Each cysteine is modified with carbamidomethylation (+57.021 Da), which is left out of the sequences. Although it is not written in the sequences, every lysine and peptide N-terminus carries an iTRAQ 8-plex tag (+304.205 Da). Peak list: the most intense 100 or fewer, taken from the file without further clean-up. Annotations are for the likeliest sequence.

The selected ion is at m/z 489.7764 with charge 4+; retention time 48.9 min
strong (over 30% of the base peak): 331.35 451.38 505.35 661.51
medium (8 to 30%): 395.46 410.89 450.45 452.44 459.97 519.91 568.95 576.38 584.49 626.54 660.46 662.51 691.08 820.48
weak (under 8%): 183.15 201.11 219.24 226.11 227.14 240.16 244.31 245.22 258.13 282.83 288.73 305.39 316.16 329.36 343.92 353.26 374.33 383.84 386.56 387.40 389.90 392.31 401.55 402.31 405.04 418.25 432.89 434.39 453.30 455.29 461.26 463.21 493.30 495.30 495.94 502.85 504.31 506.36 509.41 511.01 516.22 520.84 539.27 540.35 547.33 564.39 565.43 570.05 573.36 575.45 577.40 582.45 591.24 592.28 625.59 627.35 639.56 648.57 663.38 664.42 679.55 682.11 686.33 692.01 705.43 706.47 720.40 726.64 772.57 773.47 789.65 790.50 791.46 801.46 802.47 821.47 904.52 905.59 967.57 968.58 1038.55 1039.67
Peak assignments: 451.38 y1, 564.39 y2, 661.51 y3, 331.35 y3^2+, 789.65 y4, 395.46 y4^2+, 459.97 y5^2+, 495.30 y6^2+, 568.95 y7^2+, 626.54 y8^2+, 691.08 y9^2+, 392.31 b1, 505.35 b2, 576.38 b3, 705.43 b4, 820.48 b5, 410.89 b5^2+, 967.57 b6, 1038.55 b7, 519.91 b7^2+, 584.49 b8^2+, 802.47 b5-H2O, 452.44 y1 iso1, 506.36 b2 iso1, 565.43 y2 iso1, 577.40 b3 iso1, 662.51 y3 iso1, 706.47 b4 iso1, 790.50 y4 iso1, 821.47 b5 iso1, 968.58 b6 iso1, 1039.67 b7 iso1
Peptide candidates:
1. SLAEDFAEQPIK (99%)
Mods: only the fixed ones; Molecular formula: C74[13C]14H142N20[15N]2O27; Calculated mass: 1955.0825 Da; Bonds covered: 11 of 11; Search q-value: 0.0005; Precursor neutral mass: 1955.076 Da

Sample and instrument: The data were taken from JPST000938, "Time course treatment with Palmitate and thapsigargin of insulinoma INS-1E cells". The sample was taken from Rattus rattus. The digesting enzyme was trypsin. Instrument = LTQ Orbitrap Velos; fragmentation = CID. Low-resolution MS/MS; allow 0.5 m/z on fragment masses.